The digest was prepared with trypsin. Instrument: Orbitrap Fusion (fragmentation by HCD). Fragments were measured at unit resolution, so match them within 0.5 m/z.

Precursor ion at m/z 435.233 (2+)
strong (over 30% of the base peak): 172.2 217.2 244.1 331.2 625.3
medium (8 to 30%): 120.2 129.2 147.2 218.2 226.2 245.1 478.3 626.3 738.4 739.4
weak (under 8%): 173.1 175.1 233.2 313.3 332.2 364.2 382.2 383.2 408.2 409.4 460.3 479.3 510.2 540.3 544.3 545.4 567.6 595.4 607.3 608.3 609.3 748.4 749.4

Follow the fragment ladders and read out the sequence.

Converting the precursor at m/z 435.233 (2+) to neutral mass gives 868.451 Da.

y series read C-terminus first; origin at water plus a proton (19.018):
y1 147.2: +128.2 = K/Q
y2 244.1: +96.9 = P
y3 331.2: +87.1 = S
y4 478.3: +147.1 = F
y5 625.3: +147.0 = F
y6 738.4: +113.1 = L/I
Last y ion to whole peptide (MH+): 131.1 = M

b-ion ladder, read starting at the N-terminus, from a single proton (1.007):
b2 245.1: +244.1 = a gap (could be D + E, or F + P, or L/I + M, or M(+15.99) + P, in either order)
b? 626.3: +381.2 = a gap, not read here
Last b -> MH+ - H2O (whole peptide): 225.1 = a gap (could be K/Q + P, in either order)

Peptide: MIFFSPK | calculated mass: 868.452 Da. Telling L from I or K from Q takes more than these masses.

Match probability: 0.99
Interpreted peaks: 120.2 (imm(F)), 129.2 (y(1)-H2O+), 147.2 (y(1)+), 217.2 (a(2)+), 226.2 (y(2)-H2O+), 244.1 (y(2)+), 245.1 (b(2)+), 331.2 (y(3)+), 364.2 (a(3)+), 460.3 (y(4)-H2O+), 478.3 (y(4)+), 479.3 (y(4)+ isotope), 607.3 (y(5)-H2O+), 625.3 (y(5)+), 626.3 (b(5)+), 738.4 (y(6)+), 739.4 (y(6)+ isotope)